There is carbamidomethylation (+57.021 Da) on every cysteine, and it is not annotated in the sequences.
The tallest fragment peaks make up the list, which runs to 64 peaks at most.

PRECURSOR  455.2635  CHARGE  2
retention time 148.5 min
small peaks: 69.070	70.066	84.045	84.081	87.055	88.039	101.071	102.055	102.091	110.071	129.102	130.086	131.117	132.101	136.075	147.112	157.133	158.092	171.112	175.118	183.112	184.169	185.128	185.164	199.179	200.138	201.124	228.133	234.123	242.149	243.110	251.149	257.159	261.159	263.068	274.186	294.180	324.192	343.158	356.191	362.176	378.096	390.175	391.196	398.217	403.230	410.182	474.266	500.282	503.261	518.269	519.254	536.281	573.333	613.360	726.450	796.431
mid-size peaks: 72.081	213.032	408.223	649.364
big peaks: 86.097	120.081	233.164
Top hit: LFLQNFK
How sure: 0.99
Mods: none
Formula: C45H68N10O10
Theoretical neutral mass: 908.5120 Da
Precursor error: +0.5 ppm
Matched intensity: 65%
Precursor neutral mass: 908.512 Da
Order not shown by the fragments: none
Identified fragments: y1 at 147.112, y2 at 294.180, y3 at 408.223, y4 at 536.281, y5 at 649.364, y6 at 796.431, b2 at 261.159, y1-H2O at 129.102, y1-NH3 at 130.086, y3-NH3 at 391.196, y4-H2O at 518.269, y4-NH3 at 519.254, a2 at 233.164, int. LQ at 242.149, int. QN at 243.110, int. LQN at 356.191, int. QNF at 390.175, int. FLQN at 503.261, Imm-Q-NH3 at 84.045, Imm-K-NH3 at 84.081, Imm-L/I at 86.097, Imm-N at 87.055, Imm-Q at 101.071, Imm-F at 120.081
Likely co-fragmented peptide: NLDM(ox)DAIVAEVR, 3+, precursor 454.56. Ions: y1 at 175.118, b2 at 228.133, y2 at 274.186, b3 at 343.158, y3 at 403.230, y4 at 474.266, y5 at 573.333

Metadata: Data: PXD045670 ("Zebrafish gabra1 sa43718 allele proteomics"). The specimen is from Danio rerio. The sample: material: whole brain homogenate. Proteins were subjected to digestion with trypsin. The peptides were measured on Q Exactive.